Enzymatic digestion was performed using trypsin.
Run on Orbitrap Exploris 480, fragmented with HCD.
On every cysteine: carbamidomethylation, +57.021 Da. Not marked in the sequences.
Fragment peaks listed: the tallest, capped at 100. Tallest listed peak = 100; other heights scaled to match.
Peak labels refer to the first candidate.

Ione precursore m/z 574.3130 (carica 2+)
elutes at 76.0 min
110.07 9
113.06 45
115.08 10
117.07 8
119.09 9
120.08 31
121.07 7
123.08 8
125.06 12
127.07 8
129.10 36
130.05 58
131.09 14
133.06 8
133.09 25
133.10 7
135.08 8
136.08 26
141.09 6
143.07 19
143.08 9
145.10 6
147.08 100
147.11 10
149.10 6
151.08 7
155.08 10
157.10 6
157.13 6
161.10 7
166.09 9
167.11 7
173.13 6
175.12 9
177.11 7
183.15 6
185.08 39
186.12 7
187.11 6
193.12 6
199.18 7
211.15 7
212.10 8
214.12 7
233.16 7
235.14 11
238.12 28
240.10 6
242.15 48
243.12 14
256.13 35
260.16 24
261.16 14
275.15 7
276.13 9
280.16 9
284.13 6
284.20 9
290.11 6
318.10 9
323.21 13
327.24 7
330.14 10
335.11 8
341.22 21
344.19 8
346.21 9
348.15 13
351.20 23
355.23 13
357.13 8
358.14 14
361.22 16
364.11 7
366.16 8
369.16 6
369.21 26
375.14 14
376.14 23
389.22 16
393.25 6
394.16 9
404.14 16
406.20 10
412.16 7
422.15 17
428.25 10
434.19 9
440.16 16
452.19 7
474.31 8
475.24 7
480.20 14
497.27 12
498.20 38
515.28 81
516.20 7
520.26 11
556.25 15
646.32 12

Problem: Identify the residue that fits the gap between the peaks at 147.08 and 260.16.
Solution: A residue mass of 113.08, that of leucine or isoleucine (L/I), matches the observed gap of 113.08.

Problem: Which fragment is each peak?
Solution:
147.08 y1
260.16 y2
515.28 y5
646.32 y6
242.15 b3
355.23 b4
130.05 y1-NH3
497.27 y5-H2O
327.24 a4
238.12 PGT-H2O internal
256.13 PGT internal
284.20 GLI internal
369.21 PGTI internal
120.08 immonium F

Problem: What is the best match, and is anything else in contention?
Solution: AGLIFMPGTIQ [99%]

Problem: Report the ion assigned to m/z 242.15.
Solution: At m/z 242.15: b3, corresponding to the first 3 residues (AGL), charge 1+.